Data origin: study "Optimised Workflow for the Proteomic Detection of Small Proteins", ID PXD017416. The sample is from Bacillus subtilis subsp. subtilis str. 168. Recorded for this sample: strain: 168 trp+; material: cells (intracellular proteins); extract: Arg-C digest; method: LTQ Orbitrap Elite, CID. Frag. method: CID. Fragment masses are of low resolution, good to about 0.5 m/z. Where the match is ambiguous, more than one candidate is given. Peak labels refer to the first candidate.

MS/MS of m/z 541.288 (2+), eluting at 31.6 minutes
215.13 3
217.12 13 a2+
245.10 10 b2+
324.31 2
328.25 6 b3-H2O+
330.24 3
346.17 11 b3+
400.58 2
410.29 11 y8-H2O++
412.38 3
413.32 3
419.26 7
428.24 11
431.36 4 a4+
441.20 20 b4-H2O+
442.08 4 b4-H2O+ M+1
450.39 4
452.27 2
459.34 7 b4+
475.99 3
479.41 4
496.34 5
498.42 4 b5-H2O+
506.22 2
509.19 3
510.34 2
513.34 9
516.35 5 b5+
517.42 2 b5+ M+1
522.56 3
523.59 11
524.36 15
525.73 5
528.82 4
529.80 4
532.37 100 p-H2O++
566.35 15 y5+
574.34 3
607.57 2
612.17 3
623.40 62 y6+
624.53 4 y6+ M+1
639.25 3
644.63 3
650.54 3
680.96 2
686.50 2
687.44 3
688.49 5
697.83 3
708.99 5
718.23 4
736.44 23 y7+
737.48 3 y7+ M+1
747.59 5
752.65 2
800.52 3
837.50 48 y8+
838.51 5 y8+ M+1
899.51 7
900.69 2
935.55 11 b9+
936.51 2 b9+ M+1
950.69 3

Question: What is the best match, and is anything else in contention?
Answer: MLTIGGKSFQ (99%)

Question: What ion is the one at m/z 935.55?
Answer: m/z 935.55 is b9+: the first 9 residues (MLTIGGKSF), charge 1+.

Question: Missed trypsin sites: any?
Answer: Yes: after K7 (1 in all).

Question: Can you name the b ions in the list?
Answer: b2, b3, b4, b5 and b9.

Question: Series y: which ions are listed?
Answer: y5, y6, y7 and y8.